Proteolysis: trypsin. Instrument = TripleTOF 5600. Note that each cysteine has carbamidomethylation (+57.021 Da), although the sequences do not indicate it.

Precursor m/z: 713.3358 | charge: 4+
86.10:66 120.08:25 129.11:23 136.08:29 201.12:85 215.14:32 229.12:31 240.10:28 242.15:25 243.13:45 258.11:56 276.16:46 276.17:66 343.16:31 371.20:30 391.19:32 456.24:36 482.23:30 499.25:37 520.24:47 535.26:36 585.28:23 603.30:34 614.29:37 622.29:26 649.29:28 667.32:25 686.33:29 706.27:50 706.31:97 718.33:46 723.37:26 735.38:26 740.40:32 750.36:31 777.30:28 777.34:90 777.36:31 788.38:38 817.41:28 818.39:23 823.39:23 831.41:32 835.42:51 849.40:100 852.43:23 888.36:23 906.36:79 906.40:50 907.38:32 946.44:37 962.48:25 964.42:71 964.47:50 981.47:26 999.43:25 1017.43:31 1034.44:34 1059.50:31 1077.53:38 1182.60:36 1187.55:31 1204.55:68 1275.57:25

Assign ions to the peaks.
391.19 [y3 +DTR], 520.24 [y4 +E], 706.31 [y6 +GE], 777.34 [y7 +A], 1034.44 [y9 +QE], 1204.55 [y11 +GL], 1275.57 [y12 +A], 823.39 [y15++ +QLE], 258.11 [b2 +EQ], 622.29 [b5 +VHQ], 835.42 [b8 +GGV], 1077.53 [b10 +EL], 603.30 [b11++ +Q], 667.32 [b12++ +Q], 788.38 [b14++ +LE], 852.43 [b16++ +AG], 888.36 [y8-H2O], 750.36 [y14-H2O++], 240.10 [b2-H2O], 718.33 [b7-H2O], 818.39 [b8-NH3], 946.44 [b9-H2O], 1059.50 [b10-H2O], 964.47 [b18-NH3++], 343.16 [internal GGVE], 499.25 [internal ELQQ]

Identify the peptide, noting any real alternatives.
EQVHQGGVELQQLEAGLQEAGEEDTR - 0.99

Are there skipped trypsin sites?
None were missed.

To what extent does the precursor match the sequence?
The m/z should be 713.3430 in theory, so the error is -10.0 ppm.